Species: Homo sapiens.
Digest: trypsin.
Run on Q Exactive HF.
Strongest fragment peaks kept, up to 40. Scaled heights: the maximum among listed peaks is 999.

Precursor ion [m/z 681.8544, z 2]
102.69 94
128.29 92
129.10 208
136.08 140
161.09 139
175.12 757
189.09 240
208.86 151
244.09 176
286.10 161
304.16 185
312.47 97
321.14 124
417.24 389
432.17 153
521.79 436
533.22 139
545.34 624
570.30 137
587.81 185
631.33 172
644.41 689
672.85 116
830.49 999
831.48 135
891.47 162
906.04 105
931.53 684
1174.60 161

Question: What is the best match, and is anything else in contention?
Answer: TSDQTWVKLER
Confidence: very high

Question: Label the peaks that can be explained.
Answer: y1 = 175.12; y2 = 304.16; y3 = 417.24; y4 = 545.34; y5 = 644.41; y6 = 830.49; y7 = 931.53; y9 = 1174.60; y9++ = 587.81; y10++ = 631.33; b2 = 189.09; b4 = 432.17; b5 = 533.22; y8-NH3++ = 521.79; b3-H2O = 286.10; a2 = 161.09; p-H2O++ = 672.85; internal-DQ = 244.09

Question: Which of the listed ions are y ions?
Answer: y1, y2, y3, y4, y5, y6, y7, y9 and y10.

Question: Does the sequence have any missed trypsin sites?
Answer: 1 skipped, after K8.